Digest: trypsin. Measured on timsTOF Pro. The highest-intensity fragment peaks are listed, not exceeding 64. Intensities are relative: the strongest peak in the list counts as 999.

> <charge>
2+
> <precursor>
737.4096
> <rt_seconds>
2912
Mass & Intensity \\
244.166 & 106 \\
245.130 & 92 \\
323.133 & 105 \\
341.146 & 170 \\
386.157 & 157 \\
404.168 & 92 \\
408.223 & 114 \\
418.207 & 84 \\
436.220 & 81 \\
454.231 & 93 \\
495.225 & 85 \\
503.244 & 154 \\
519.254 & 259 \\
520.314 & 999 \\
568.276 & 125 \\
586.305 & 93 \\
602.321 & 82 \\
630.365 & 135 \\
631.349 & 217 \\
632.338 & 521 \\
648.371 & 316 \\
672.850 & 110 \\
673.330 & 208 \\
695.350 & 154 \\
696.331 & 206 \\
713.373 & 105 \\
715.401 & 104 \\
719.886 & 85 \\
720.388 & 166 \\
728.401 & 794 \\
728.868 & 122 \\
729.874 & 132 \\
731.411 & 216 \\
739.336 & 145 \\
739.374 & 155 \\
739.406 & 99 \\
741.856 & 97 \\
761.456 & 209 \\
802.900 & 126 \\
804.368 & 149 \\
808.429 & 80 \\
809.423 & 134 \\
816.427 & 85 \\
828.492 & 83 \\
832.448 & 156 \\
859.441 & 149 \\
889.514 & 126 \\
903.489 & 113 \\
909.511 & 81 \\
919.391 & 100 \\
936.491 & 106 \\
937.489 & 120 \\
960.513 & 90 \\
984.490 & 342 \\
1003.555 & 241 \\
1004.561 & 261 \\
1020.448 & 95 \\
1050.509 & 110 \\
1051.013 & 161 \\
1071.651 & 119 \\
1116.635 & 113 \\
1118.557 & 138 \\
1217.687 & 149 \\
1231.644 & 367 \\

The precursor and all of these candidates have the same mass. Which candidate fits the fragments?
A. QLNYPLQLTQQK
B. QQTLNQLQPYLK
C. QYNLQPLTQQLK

B, i.e. QQTLNQLQPYLK. For the b and y ions, the match counts are 1 for A, 7 for B and 1 for C.

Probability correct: 0.99
Matched peaks:
- b3-NH3+, 341.146
- b4-NH3+, 454.231
- y4+, 520.314
- b5-NH3+, 568.276
- y5-NH3+, 631.349
- y5+, 648.371
- b6-H2O+, 695.350
- b6-NH3+, 696.331
- precursor-H2O++, 728.401
- y6+, 761.456
- b7-H2O+, 808.429
- b7-NH3+, 809.423
- y7+, 889.514
- b8-H2O+, 936.491
- b8-H2O+ isotope, 937.489
- y8+, 1003.555
- y8+ isotope, 1004.561
- y9+, 1116.635
- y10+, 1217.687